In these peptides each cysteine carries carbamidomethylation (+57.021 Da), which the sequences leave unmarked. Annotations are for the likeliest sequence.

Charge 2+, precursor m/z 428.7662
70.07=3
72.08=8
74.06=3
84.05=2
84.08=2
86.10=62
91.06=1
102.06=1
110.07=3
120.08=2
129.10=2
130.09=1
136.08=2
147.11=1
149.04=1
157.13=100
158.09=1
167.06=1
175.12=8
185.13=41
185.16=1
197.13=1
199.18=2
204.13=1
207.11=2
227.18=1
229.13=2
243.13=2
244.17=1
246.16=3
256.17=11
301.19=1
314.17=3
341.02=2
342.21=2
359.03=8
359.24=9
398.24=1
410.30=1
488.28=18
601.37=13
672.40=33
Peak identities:
84.05: imm(E-H2O)
86.10: imm(L/I)
102.06: imm(E)
157.13: a2
158.09: y1-NH3
175.12: y1
185.13: b2
229.13: y2-NH3
243.13: internal LE
246.16: y2
256.17: b3
301.19: y5^2
314.17: internal ALE
342.21: y3-NH3
359.24: y3
488.28: y4
601.37: y5
672.40: y6
Putative peptide: AIALELAR, probability 90%
PTMs: none; Bonds covered: 6 of 7; Residues the ladder does not order: A1-I2

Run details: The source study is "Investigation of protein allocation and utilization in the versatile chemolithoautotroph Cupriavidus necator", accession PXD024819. The sample analysed here came from Cupriavidus necator H16. Recorded for this sample: strain: H16 (DSM 428); genome: GCA_000009285.2; material: whole cells; setting: chemostat steady state; medium: minimal medium, ammonium limitation (fructose carbon source); dilution rate: 0.20 per hour. Proteins were subjected to digestion with trypsin. The instrument in this experiment was Q Exactive HF; ions were fragmented by HCD.